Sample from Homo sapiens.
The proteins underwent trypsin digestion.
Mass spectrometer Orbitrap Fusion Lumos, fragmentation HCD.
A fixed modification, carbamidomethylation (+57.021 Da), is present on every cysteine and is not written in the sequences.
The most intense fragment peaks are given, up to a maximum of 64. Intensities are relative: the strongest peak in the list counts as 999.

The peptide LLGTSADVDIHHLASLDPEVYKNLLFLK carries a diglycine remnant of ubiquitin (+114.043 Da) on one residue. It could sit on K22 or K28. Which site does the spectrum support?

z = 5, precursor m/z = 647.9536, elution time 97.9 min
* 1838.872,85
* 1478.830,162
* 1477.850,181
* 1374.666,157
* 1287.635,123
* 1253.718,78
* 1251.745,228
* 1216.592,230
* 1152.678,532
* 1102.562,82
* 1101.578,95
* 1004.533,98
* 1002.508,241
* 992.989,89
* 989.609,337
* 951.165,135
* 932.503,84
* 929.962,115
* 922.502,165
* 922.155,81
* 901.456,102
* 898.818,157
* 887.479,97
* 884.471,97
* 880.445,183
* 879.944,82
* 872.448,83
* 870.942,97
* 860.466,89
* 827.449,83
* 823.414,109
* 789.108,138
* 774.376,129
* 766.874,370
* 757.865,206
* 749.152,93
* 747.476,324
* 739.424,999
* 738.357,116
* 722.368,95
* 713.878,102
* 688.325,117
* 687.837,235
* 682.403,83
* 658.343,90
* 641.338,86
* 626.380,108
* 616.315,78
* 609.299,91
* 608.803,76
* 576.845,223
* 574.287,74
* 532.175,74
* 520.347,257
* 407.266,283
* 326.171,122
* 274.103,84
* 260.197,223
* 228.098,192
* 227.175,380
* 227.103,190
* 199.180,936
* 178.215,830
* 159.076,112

The site is K22, that is, LLGTSADVDIHHLASLDPEVYK[GG]NLLFLK. What is seen for y2+ at 260.197, y3+ at 407.266 and y4+ at 520.347 fits K22 and does not fit K28.

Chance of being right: 99%
Ion assignments: 739.424 -> y11++; 199.180 -> a2+; 1152.678 -> y8+; 227.175 -> b2+; 989.609 -> y7+; 747.476 -> y6+; 407.266 -> y3+; 520.347 -> y4+; 1251.745 -> y9+; 260.197 -> y2+; 576.845 -> y8++; 227.103 -> internal PE; 1477.850 -> y11+; 951.165 -> y24+++; 326.171 -> internal LDP; 159.076 -> internal GT; 626.380 -> y9++; 870.942 -> b17-H2O++; 658.343 -> b7+; 992.989 -> b19++; 932.503 -> y15++; 274.103 -> internal SAD; 872.448 -> b9+; 879.944 -> b17++; 922.155 -> y23+++